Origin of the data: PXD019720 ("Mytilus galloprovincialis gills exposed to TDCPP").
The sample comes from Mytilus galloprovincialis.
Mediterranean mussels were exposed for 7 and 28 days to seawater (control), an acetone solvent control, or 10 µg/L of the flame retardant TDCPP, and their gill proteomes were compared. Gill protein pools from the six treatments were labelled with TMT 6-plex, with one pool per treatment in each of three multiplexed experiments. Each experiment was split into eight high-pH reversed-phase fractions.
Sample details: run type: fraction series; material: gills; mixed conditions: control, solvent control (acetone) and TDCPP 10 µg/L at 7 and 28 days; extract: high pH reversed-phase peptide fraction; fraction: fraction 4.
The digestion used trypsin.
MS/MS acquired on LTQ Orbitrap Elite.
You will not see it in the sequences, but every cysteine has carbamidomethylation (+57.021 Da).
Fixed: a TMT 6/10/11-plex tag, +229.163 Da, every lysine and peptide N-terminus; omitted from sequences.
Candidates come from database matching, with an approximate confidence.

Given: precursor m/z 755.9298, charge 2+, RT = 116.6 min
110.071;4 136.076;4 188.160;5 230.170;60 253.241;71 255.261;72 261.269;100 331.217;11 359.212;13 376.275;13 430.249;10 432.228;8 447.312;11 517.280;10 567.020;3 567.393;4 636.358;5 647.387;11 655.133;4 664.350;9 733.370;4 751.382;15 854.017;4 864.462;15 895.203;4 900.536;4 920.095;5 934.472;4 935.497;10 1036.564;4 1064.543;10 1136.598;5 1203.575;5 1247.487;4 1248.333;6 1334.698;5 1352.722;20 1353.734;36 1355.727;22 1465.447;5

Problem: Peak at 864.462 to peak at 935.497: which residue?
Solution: They sit 71.035 apart, and that matches alanine (A) (residue mass 71.037).

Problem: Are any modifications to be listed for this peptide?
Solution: None to report.

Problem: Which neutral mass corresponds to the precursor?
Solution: Taking the proton mass 1.00728 off the m/z and then multiplying by 2 gives 1509.845 Da.

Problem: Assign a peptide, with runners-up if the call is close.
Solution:
#1 EASFSLAEAK (0.99)

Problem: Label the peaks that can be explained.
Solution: whole tag at 230.170 | a1 at 331.217 | b1 at 359.212 | y1 at 376.275 | b2 at 430.249 | y2 at 447.312 | b3 at 517.280 | a4 at 636.358 | y4 at 647.387 | b4 at 664.350 | b5-H2O at 733.370 | b5 at 751.382 | b6 at 864.462 | b7 at 935.497 | b8 at 1064.543

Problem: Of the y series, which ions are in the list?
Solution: y1, y2 and y4.

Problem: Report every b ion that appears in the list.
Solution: b1, b2, b3, b4, b5, b6, b7 and b8.

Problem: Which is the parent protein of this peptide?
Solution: V-type H+-transporting ATPase subunit D (MGAL_10B004652, A0A8B6DJN4), residues 64 to 73.

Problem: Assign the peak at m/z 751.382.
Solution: The peak at m/z 751.382 comes from b5, that is, the first 5 residues (EASFS), charge 1+.